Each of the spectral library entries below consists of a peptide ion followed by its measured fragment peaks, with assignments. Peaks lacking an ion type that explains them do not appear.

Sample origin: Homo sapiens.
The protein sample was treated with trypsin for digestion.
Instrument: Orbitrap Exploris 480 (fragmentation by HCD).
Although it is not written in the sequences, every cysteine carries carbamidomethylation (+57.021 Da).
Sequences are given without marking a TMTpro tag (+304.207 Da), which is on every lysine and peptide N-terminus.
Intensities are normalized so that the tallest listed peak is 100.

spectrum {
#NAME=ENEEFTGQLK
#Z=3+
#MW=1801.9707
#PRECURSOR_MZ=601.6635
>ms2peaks
[120.081, 88] "immonium F",
[158.092, 6] "int. GQ-CO",
[159.076, 11] "int. TG",
[186.087, 9] "int. GQ",
[231.113, 6] "int. FT-H2O",
[249.123, 7] "int. FT",
[287.135, 6] "int. TGQ",
[305.214, 25] "cleaved tag",
[406.262, 10] "a1",
[434.257, 26] "b1",
[451.320, 100] "y1",
[548.300, 23] "b2",
[564.404, 44] "y2",
[649.347, 10] "a3",
[677.343, 41] "b3",
[749.485, 13] "y4",
[778.390, 15] "a4",
[806.385, 72] "b4",
[925.459, 6] "a5",
[953.454, 14] "b5"
}
Chance of being right: 99%

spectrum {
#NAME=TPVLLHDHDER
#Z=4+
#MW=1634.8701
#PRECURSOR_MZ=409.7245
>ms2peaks
[110.071, 100] "immonium H",
[175.119, 48] "y1",
[304.161, 23] "y2",
[305.214, 38] "cleaved tag",
[378.266, 14] "a1",
[404.670, 11] "y6++",
[406.262, 56] "b1",
[556.246, 13] "y4",
[671.274, 13] "y5"
}
Chance of being right: 99%

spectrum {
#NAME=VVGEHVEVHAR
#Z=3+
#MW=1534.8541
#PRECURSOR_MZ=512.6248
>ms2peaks
[110.071, 100] "immonium H",
[158.092, 2] "y1-NH3",
[175.119, 17] "y1",
[209.103, 4] "int. HA",
[209.139, 6] "int. HV-CO",
[237.134, 7] "int. HV",
[246.156, 5] "y2",
[305.214, 3] "cleaved tag",
[324.130, 3] "int. GEH",
[348.165, 3] "int. EHV-H2O",
[366.174, 3] "int. EHV",
[366.188, 5] "y3-NH3",
[376.288, 6] "a1",
[383.215, 6] "y3",
[404.282, 18] "b1",
[413.740, 15] "b5++",
[423.198, 3] "int. VGEH",
[424.230, 4] "y7++",
[463.274, 2] "b6++",
[465.248, 2] "int. HVEV",
[482.283, 13] "y4",
[503.351, 9] "b2",
[527.795, 4] "b7++",
[560.372, 13] "b3",
[593.313, 3] "y5-H2O",
[594.298, 3] "y5-NH3",
[611.325, 31] "y5",
[661.420, 11] "a4",
[689.414, 38] "b4",
[693.367, 3] "y6-NH3",
[710.393, 23] "y6",
[847.453, 5] "y7",
[1033.517, 7] "y9",
[1132.585, 6] "y10"
}
Chance of being right: 99%

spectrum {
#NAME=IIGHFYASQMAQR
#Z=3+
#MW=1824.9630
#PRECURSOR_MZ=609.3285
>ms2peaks
[110.071, 100] "immonium H",
[112.087, 2] "immonium R-NH3",
[120.081, 23] "immonium F",
[136.076, 7] "immonium Y",
[158.092, 2] "y1-NH3",
[167.093, 8] "int. GH-CO",
[175.119, 12] "y1",
[195.087, 3] "int. GH",
[216.098, 3] "int. SQ",
[269.124, 3] "int. ASQ-H2O",
[286.151, 3] "y2-NH3",
[287.135, 2] "int. ASQ",
[305.214, 7] "cleaved tag",
[363.235, 20] "b4++",
[374.214, 2] "y3",
[390.303, 12] "a1",
[418.298, 20] "b1",
[436.769, 5] "b5++",
[505.256, 4] "y4",
[531.382, 12] "b2",
[588.403, 57] "b3",
[633.314, 3] "y5",
[697.468, 4] "a4",
[720.345, 12] "y6",
[725.463, 7] "b4",
[791.383, 17] "y7",
[954.446, 21] "y8",
[1101.514, 12] "y9",
[1295.593, 2] "y11"
}
Chance of being right: 99%

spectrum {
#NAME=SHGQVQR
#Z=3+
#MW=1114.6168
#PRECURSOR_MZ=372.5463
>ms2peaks
[110.071, 100] "immonium H",
[112.087, 12] "immonium R-NH3",
[158.092, 10] "y1-NH3",
[175.119, 59] "y1",
[265.156, 13] "b2++",
[286.150, 12] "y2-NH3",
[305.214, 9] "cleaved tag",
[364.251, 9] "a1",
[392.247, 40] "b1",
[402.246, 14] "y3",
[530.304, 9] "y4",
[570.299, 9] "y5-NH3",
[587.326, 41] "y5"
}
Chance of being right: 99%

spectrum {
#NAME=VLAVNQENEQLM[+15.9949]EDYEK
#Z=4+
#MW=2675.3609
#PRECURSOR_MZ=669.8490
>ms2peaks
[136.076, 47] "immonium Y",
[226.082, 10] "int. EN-H2O",
[240.098, 4] "int. QE-H2O",
[243.109, 9] "int. NQ",
[244.092, 7] "int. EN",
[258.108, 7] "int. QE",
[277.085, 7] "int. M[+15.9949]E",
[305.214, 15] "cleaved tag",
[372.151, 11] "int. NQE",
[376.288, 9] "a1",
[392.112, 7] "int. M[+15.9949]ED",
[404.283, 36] "b1",
[451.320, 62] "y1",
[517.367, 45] "b2",
[560.409, 4] "a3",
[562.352, 8] "y2-H2O",
[580.362, 36] "y2",
[588.404, 100] "b3",
[687.472, 40] "b4",
[743.425, 17] "y3",
[801.515, 9] "b5",
[858.452, 11] "y4",
[987.495, 8] "y5"
}
Chance of being right: 99%